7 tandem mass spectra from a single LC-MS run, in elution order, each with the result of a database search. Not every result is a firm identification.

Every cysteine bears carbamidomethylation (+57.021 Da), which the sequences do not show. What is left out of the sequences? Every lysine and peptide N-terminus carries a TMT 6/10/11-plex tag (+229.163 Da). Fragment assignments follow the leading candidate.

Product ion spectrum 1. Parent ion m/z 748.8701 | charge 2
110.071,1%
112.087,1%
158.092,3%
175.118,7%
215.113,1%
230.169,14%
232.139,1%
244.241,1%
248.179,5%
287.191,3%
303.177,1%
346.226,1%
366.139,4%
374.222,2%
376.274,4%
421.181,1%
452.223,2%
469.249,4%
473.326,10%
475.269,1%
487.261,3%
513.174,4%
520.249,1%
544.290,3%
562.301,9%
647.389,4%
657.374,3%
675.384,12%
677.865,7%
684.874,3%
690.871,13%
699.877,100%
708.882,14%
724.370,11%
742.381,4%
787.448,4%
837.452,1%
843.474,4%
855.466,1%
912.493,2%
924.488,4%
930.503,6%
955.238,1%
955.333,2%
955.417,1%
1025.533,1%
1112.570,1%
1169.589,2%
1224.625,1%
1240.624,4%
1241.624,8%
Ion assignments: y1 = 175.118, y2 = 232.139, y3 = 303.177, b1 = 287.191, b2 = 374.222, b3 = 475.269, b4 = 562.301, b5 = 675.384, b7 = 843.474, b8 = 930.503, y1-NH3 = 158.092, y2-NH3 = 215.113, y5-H3PO4 = 469.249, y8-H3PO4 = 724.370, y9-H3PO4 = 837.452, y10-H3PO4 = 924.488, y11-H3PO4 = 1025.533, y12-H3PO4 = 1112.570, b4-H2O = 544.290, b5-H2O = 657.374, b8-H2O = 912.493, b12-H3PO4 = 1224.625, a2 = 346.226, a5 = 647.389, precursor-H3PO4^2+ = 699.877, imm(R-NH3) = 112.087, cleaved tag = 230.169
Interpretation: GSTSLPASPS[+79.9663]AGR (prob. 50%) or GSTSLPAS[+79.9663]PSAGR (prob. 50%)
Neutral mass: 1495.726 Da

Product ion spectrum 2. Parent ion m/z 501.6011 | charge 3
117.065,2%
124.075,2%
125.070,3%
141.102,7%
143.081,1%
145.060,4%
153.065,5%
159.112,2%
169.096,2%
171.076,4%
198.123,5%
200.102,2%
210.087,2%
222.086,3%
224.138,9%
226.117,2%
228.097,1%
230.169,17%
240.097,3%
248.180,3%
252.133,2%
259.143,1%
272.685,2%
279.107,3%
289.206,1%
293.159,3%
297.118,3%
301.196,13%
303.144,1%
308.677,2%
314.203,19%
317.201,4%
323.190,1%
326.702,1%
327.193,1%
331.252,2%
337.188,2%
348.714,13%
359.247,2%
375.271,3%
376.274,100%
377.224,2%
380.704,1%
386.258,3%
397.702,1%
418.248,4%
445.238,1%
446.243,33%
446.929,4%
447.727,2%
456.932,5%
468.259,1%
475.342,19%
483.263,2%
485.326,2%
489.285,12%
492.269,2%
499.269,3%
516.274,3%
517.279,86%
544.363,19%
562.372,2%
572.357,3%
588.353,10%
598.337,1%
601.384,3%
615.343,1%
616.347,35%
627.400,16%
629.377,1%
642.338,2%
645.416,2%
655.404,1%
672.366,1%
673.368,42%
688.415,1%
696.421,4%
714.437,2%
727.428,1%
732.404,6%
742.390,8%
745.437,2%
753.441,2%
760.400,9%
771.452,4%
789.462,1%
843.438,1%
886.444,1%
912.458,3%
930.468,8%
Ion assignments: y1 = 376.274, y2 = 475.342, y3 = 642.338, b1 = 317.201, b2 = 446.243, b3 = 517.279, b4 = 616.347, b5 = 673.368, b6 = 760.400, y1-NH3 = 359.247, y3-H3PO4 = 544.363, y3-H3PO4^2+ = 272.685, y4-H3PO4 = 645.416, y6-H3PO4 = 789.462, b3-H2O = 499.269, b4-H2O = 598.337, b6-H2O = 742.390, b7-H2O = 843.438, b8-H3PO4 = 930.468, a1 = 289.206, a2 = 418.248, a3 = 489.285, a4 = 588.353, a6 = 732.404, int GS-CO = 117.065, int GS = 145.060, cleaved tag = 230.169
Interpretation: SEAVGSTS[+79.9663]VK (prob. 98%)
Molecular formula: C55[13C]8H110N13[15N]2O24P | Monoisotopic mass: 1501.7795 Da | Neutral mass: 1501.781 Da

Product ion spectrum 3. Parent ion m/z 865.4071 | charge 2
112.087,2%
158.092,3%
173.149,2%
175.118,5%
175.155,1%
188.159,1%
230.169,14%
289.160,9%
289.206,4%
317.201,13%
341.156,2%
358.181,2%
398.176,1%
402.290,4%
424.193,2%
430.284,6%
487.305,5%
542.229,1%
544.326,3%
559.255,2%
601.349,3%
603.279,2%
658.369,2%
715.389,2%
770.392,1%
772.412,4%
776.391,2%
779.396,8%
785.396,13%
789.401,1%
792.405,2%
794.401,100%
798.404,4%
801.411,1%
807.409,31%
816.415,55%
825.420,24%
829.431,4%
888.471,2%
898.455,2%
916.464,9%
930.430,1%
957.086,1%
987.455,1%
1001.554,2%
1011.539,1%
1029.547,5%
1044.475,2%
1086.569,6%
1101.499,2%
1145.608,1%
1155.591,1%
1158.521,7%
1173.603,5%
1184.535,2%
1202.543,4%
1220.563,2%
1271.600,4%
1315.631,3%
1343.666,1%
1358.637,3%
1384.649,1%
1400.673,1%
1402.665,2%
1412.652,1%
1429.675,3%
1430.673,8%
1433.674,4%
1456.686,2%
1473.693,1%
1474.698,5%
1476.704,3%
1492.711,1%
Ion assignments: y1 = 175.118, y3 = 289.160, b1 = 317.201, b2 = 430.284, b3 = 487.305, b4 = 544.326, b5 = 601.349, b6 = 658.369, b7 = 715.389, b8 = 772.412, b9 = 829.431, b10 = 916.464, b11 = 1029.547, b12 = 1086.569, b13 = 1173.603, y1-NH3 = 158.092, y4-H3PO4 = 358.181, y7-H3PO4 = 603.279, y16-H3PO4 = 1202.543, y17-H3PO4 = 1315.631, b10-H2O = 898.455, b11-H2O = 1011.539, b13-H2O = 1155.591, b15-H3PO4 = 1343.666, a1 = 289.206, a2 = 402.290, a10 = 888.471, a11 = 1001.554, a13 = 1145.608, precursor-H3PO4^2+ = 816.415, imm(R-NH3) = 112.087, cleaved tag = 230.169
Interpretation: SLGGGGGGGSLGSTS[+79.9663]GGR (prob. 95%)
Molecular formula: C62[13C]4H114N22[15N]O29P | Monoisotopic mass: 1728.7995 Da | Neutral mass: 1728.800 Da

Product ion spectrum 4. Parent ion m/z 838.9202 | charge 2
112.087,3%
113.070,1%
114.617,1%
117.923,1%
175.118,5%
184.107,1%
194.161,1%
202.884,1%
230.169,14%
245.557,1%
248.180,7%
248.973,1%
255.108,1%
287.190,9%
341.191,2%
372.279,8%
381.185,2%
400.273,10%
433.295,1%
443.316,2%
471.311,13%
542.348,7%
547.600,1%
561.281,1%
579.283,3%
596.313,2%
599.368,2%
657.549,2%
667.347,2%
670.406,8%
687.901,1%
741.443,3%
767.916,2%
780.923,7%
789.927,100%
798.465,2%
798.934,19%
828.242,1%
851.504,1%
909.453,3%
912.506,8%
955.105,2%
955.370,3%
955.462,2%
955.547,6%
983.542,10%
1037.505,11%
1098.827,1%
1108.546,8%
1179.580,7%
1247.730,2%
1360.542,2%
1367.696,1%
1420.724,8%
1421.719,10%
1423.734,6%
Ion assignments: y1 = 175.118, b1 = 287.190, b2 = 400.273, b3 = 471.311, b4 = 542.348, b5 = 599.368, b6 = 670.406, b7 = 741.443, b8 = 798.465, b10 = 912.506, b11 = 983.542, y3-H3PO4 = 341.191, y6-H3PO4 = 596.313, y7-H3PO4 = 667.347, y11-H3PO4 = 909.453, y13-H3PO4 = 1037.505, y14-H3PO4 = 1108.546, y15-H3PO4 = 1179.580, a2 = 372.279, a3 = 443.316, a11 = 955.547, precursor-H3PO4^2+ = 789.927, imm(R-NH3) = 112.087, cleaved tag = 230.169
Interpretation: GLAAGAAGGGAPTGPS[+79.9663]R (prob. 85%) or GLAAGAAGGGAPT[+79.9663]GPSR (prob. 15%)
Molecular formula: C64[13C]4H115N21[15N]O25P | Monoisotopic mass: 1675.8246 Da | Neutral mass: 1675.826 Da

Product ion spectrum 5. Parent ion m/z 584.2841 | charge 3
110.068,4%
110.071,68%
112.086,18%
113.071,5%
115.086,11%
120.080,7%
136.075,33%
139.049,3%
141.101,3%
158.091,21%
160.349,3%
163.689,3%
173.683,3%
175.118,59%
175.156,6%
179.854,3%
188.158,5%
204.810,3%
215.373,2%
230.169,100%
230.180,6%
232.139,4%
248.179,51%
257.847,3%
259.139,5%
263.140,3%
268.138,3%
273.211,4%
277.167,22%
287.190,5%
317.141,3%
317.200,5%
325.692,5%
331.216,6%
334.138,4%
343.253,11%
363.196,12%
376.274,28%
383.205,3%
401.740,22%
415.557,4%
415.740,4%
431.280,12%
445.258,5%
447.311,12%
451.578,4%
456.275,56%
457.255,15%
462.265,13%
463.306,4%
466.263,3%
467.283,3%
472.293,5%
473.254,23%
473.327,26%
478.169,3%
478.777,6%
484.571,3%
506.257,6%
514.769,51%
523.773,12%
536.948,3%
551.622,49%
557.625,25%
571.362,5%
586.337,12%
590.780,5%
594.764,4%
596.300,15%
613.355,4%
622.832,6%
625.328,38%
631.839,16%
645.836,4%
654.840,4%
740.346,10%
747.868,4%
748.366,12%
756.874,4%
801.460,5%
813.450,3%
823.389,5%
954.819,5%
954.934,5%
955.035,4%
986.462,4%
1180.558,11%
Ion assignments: y1 = 175.118, y3 = 363.196, y4 = 462.265, y5 = 625.328, y6 = 740.346, b1 = 317.200, b5^2+ = 415.740, y1-NH3 = 158.091, y2-NH3 = 259.139, y7-H3PO4 = 823.389, y10-H3PO4 = 1180.558, y10-H3PO4^2+ = 590.780, b2-NH3 = 456.275, b3-NH3^2+ = 277.167, b4-NH3^2+ = 325.692, b6-H3PO4^2+ = 457.255, b7-H3PO4^2+ = 514.769, b8-H3PO4^2+ = 596.300, b9-H3PO4^2+ = 645.836, precursor-H3PO4^3+ = 551.622, int YV = 263.140, imm(R-NH3) = 112.086, imm(Y) = 136.075, cleaved tag = 230.169
Interpretation: SRPPYT[+79.9663]DYVSTR (prob. 99%)
Molecular formula: C71[13C]4H117N19[15N]O26P | Monoisotopic mass: 1749.8290 Da | Neutral mass: 1749.830 Da

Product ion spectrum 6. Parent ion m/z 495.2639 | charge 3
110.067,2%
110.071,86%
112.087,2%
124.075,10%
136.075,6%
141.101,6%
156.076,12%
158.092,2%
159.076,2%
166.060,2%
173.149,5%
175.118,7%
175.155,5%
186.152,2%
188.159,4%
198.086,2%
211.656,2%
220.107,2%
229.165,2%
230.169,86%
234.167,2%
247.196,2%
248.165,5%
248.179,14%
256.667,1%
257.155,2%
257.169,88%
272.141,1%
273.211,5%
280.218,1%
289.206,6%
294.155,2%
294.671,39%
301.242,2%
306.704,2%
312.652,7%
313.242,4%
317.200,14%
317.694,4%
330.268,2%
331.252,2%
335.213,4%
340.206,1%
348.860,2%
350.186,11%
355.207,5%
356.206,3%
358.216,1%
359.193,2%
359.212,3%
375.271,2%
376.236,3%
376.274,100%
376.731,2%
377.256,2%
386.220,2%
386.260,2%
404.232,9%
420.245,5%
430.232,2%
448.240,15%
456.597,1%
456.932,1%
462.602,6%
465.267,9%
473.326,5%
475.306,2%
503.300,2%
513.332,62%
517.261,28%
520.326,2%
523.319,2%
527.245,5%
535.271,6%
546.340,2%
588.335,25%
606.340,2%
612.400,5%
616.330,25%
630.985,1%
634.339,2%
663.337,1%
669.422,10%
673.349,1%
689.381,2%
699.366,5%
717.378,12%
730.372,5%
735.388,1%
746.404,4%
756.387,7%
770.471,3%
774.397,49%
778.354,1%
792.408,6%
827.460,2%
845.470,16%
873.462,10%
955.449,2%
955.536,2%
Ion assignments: y1 = 376.274, y2 = 513.332, y2^2+ = 257.169, y3 = 612.400, y3^2+ = 306.704, y4 = 669.422, y4^2+ = 335.213, b1 = 317.200, b2 = 448.240, b3 = 535.271, b4 = 634.339, y5-H3PO4^2+ = 376.731, b2-H2O = 430.232, b3-H2O = 517.261, b4-H2O = 616.330, b5-H3PO4 = 717.378, b6-H3PO4 = 774.397, b7-H3PO4 = 873.462, a1 = 289.206, a2 = 420.245, precursor-H3PO4^3+ = 462.602, int GVH = 294.155, imm(H) = 110.071, cleaved tag = 230.169
Interpretation: SMSVT[+79.9663]GVHK (prob. 98%)
Molecular formula: C55[13C]8H109N14[15N]2O20PS | Monoisotopic mass: 1482.7671 Da | Neutral mass: 1482.770 Da

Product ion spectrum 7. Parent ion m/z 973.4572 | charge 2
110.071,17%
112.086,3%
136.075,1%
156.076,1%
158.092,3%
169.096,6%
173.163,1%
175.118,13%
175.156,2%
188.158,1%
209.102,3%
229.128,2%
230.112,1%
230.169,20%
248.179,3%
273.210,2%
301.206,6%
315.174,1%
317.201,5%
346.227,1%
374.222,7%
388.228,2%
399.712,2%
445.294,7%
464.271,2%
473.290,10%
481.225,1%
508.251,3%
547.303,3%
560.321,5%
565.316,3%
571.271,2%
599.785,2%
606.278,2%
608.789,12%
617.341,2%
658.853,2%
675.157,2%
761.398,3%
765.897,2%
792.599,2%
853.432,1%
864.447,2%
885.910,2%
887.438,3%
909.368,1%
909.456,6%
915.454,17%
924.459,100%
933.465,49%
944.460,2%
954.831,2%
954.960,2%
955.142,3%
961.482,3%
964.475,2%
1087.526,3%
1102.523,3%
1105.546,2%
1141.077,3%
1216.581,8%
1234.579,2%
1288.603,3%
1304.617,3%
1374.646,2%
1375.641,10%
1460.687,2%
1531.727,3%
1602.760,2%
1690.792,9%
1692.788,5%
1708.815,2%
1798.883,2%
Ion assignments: y1 = 175.118, y4 = 388.228, y11 = 961.482, b1 = 317.201, b2 = 374.222, b3 = 473.290, b4 = 560.321, b5 = 617.341, b7 = 761.398, y1-NH3 = 158.092, y2-NH3 = 229.128, y13-H3PO4 = 1087.526, y16-H3PO4 = 1288.603, y17-H3PO4 = 1375.641, b9-H3PO4 = 887.438, b10-H3PO4 = 944.460, b12-H3PO4 = 1102.523, b16-H3PO4 = 1460.687, b17-H3PO4 = 1531.727, b18-H3PO4 = 1602.760, a2 = 346.227, a3 = 445.294, precursor-H3PO4^2+ = 924.459, imm(R-NH3) = 112.086, cleaved tag = 230.169
Interpretation: SGVSGGSGS[+79.9663]GASGGMLAAAR (prob. 80%) or SGVSGGS[+79.9663]GSGASGGMLAAAR (prob. 20%)
Neutral mass: 1944.900 Da

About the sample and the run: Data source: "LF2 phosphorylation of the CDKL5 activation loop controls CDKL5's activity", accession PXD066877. Sample from Chlamydomonas reinhardtii. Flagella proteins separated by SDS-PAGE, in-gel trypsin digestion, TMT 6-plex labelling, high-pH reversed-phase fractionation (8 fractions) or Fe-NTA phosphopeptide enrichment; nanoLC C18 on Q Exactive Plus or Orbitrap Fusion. Experimental condition: method: TMT 6-plex, Q Exactive Plus. Digestion of the proteins employed trypsin. The method of fragmentation was HCD.